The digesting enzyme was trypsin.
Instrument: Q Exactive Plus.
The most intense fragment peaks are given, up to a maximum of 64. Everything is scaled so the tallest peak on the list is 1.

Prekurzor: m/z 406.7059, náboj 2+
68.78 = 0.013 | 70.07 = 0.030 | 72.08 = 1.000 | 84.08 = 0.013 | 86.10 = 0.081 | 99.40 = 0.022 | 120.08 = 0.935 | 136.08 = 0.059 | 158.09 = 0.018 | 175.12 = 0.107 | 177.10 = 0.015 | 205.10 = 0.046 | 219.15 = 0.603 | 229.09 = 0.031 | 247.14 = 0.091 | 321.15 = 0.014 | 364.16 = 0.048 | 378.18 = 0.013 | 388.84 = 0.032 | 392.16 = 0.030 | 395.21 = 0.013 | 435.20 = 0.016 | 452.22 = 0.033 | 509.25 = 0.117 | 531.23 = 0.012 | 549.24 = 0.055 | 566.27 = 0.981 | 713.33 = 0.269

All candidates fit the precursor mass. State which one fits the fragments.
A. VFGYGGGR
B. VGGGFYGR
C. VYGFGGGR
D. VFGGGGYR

Candidate D.

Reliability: 0.99
Peak annotations: 72.08 is V immonium; 120.08 is F immonium; 136.08 is Y immonium; 158.09 is y1-NH3; 175.12 is y1; 177.10 is internal FG-CO; 205.10 is internal FG; 219.15 is a2; 229.09 is internal GGGG; 247.14 is b2; 321.15 is y2-NH3; 378.18 is y3-NH3; 395.21 is y3; 435.20 is y4-NH3; 452.22 is y4; 509.25 is y5; 549.24 is y6-NH3; 566.27 is y6; 713.33 is y7